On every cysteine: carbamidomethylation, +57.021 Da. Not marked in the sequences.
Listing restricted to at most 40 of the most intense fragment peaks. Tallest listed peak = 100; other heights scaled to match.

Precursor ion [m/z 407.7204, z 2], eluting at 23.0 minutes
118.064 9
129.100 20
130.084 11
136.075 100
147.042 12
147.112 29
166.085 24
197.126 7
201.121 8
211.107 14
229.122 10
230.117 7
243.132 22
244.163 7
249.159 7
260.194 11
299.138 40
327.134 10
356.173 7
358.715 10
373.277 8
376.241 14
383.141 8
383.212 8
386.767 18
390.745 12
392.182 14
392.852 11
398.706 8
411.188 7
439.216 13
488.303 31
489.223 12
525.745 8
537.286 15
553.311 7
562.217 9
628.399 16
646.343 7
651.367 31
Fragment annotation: 147.112 = y1+ +K | 260.194 = y2+ +L | 373.277 = y3+ +I | 488.303 = y4+ +D | 129.100 = y1-H2O+ | 130.084 = y1-NH3+ | 299.138 = a3+ | 398.706 = parent-H2O++
Best candidate: DNPDILK
Probability: 0.98
Molecular formula: C35H59N9O13
Precursor mass error: +3.7 ppm
Organism: Homo sapiens
Measured neutral mass: 813.426 Da
Residues the ladder does not order: D1-P3

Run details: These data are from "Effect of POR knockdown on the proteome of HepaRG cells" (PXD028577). Sample from Homo sapiens. Recorded for this sample: strain: HepaRG; material: differentiated HepaRG cells. The proteins were cleaved with trypsin. Measurements were performed with 6550 iFunnel Q-TOF LC/MS as the instrument.